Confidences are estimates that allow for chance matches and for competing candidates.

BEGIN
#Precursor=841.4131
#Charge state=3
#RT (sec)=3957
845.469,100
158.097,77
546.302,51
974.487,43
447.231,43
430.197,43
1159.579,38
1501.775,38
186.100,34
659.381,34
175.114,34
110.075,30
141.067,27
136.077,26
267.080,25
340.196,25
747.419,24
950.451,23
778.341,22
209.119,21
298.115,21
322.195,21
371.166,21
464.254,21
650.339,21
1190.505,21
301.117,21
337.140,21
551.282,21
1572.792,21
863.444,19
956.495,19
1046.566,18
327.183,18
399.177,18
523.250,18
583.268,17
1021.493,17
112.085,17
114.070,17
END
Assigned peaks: y5 = 447.231 | y6 +V = 546.302 | y7 +L = 659.381 | y10 +EGE = 974.487 | y12 +NA = 1159.579 | y16 = 1501.775 | y17 +A = 1572.792 | b3 +NAD = 301.117 | b9 = 950.451 | y5-NH3 = 430.197 | y10-H2O = 956.495
ID: NADADNVLHAGTALNAEGELVSAGGR 90%
Cleavages seen: 8 of 25; Source protein: Phosphoribosylamine--glycine ligase (purD, Q8NMH3); Residues: 349-374; Protein's organism: Corynebacterium glutamicum; Precursor neutral mass: 2521.217 Da

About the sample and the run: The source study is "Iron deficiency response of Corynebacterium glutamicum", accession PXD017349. The sample derives from Corynebacterium glutamicum ATCC 13032. Protein cleavage by trypsin. Data acquired on TripleTOF 6600.